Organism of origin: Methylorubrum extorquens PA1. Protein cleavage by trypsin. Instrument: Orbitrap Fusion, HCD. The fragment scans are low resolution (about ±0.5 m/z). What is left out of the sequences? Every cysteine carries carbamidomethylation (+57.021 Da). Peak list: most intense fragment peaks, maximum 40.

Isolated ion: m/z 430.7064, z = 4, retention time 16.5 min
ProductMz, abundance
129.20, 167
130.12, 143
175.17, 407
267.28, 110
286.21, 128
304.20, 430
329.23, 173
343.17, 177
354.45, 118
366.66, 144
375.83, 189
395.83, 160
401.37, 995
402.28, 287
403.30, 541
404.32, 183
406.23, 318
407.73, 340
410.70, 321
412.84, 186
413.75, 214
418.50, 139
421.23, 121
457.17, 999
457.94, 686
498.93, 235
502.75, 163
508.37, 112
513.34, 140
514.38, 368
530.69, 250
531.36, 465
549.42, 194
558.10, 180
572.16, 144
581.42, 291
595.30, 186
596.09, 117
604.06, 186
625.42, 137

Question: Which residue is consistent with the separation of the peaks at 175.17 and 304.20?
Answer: For a gap of 129.03, the match is glutamate (E), with residue mass 129.04.

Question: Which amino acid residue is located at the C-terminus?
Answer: Arginine, symbol R.

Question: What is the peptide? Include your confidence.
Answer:
- REDQRIDM[Oxidation]EQVER: 99%

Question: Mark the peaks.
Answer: 457.17 b7++ | 401.37 b3 | 403.30 y3 | 531.36 y4 | 304.20 y2 | 175.17 y1 | 402.28 b3 iso1 | 595.30 b9++ | 129.20 a1 | 513.34 y4-H2O | 286.21 b2

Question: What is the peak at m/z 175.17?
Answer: The peak at m/z 175.17 is y1: the last residue (R), charge 1+.

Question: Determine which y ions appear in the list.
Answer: y1, y2, y3 and y4.

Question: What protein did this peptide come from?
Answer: Serine hydroxymethyltransferase (glyA, A9VYW6), residues 161 to 173.

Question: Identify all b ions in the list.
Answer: b2, b3, b7 and b9.